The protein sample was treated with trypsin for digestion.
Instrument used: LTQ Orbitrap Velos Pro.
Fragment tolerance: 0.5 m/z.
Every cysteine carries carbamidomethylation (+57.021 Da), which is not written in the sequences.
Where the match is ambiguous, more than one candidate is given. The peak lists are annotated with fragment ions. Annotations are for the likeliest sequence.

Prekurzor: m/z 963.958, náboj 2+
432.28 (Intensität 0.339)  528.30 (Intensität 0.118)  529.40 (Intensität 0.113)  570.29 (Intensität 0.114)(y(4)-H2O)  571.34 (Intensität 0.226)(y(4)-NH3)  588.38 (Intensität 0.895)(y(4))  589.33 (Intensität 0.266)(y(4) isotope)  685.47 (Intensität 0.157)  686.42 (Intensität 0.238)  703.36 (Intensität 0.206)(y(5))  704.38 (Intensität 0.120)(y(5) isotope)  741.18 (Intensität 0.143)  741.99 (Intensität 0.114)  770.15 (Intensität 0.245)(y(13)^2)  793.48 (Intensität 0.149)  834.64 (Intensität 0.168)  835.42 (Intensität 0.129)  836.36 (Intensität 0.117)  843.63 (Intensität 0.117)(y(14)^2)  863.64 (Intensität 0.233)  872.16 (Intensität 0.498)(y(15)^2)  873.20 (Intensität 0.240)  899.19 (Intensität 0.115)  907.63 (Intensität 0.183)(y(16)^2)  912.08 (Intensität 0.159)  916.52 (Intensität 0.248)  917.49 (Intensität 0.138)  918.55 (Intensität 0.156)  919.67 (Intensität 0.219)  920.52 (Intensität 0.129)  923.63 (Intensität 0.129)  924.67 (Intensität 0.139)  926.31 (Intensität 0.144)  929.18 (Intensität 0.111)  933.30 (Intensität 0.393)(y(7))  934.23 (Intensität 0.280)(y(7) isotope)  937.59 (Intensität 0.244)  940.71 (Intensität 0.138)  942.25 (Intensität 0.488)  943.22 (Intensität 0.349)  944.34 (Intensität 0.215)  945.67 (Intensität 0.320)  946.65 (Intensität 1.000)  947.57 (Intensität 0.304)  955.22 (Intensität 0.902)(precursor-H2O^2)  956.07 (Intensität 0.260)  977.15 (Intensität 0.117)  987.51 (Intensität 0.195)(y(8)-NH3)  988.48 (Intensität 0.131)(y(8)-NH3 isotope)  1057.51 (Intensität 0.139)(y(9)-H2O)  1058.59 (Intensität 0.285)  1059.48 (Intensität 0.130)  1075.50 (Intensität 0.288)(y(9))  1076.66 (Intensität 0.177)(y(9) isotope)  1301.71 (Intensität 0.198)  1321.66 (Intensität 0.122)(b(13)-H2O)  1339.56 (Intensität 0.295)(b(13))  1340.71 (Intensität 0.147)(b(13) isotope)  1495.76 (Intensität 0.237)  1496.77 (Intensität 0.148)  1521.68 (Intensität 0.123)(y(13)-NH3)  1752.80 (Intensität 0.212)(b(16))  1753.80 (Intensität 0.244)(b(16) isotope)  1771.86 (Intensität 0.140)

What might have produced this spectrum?
IAGFGYNEAATEDAWRR, 0.99